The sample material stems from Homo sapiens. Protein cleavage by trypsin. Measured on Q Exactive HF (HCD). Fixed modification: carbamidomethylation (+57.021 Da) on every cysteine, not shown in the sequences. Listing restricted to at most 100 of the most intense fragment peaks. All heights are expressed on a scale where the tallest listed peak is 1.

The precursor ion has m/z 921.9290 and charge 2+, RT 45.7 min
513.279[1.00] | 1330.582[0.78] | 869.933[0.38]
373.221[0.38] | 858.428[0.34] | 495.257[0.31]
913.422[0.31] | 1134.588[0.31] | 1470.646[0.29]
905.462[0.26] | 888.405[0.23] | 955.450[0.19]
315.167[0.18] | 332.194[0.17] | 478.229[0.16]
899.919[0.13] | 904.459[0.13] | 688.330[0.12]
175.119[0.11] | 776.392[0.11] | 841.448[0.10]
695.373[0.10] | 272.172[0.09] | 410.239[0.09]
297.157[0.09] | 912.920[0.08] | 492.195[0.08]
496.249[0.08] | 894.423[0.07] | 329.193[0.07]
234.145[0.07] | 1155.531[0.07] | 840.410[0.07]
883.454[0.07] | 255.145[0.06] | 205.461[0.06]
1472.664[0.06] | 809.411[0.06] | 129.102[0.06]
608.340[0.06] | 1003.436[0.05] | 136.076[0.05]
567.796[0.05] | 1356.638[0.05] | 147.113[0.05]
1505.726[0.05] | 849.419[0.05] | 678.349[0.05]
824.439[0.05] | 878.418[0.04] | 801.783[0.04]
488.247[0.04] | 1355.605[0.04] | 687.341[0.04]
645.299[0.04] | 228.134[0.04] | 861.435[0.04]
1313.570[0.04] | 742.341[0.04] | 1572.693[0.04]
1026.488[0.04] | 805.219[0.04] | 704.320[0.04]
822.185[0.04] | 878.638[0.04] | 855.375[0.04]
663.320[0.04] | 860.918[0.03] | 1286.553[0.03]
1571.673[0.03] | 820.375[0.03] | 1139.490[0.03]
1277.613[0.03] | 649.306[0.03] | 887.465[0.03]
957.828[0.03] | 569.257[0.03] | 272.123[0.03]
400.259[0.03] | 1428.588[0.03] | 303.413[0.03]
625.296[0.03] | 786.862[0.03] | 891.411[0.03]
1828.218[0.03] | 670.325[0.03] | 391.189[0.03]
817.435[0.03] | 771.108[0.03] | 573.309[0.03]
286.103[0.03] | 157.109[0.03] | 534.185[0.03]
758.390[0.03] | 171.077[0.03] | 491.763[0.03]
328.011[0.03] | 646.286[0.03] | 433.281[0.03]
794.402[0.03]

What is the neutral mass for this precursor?
M = (m/z − 1.00728) × 2 = 1841.843 Da.

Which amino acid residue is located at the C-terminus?
R (arginine).

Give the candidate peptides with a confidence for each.
RIQDPTEDAEAEDTPR
Match confidence: confident, 99%

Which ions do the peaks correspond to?
157.11 (y1-H2O) | 175.12 (y1) | 255.15 (y2-NH3) | 272.12 (int. AEA) | 272.17 (y2) | 373.22 (y3) | 478.23 (b8²⁺) | 488.25 (y4) | 496.25 (b4-NH3) | 513.28 (b4) | 569.26 (b10-H2O²⁺) | 670.33 (y6-H2O) | 688.33 (y6) | 888.41 (y8) | 912.92 (precursor-H2O²⁺) | 913.42 (precursor-NH3²⁺) | 955.45 (b8) | 1003.44 (y9) | 1026.49 (b9) | 1155.53 (b10) | 1330.58 (y12) | 1355.61 (b12) | 1428.59 (y13-NH3) | 1470.65 (b13) | 1571.67 (b14)

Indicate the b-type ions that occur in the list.
b4, b8, b9, b10, b12, b13 and b14.

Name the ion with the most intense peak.
The peak at m/z 513.279 is b4: the first 4 residues (RIQD), charge 1+.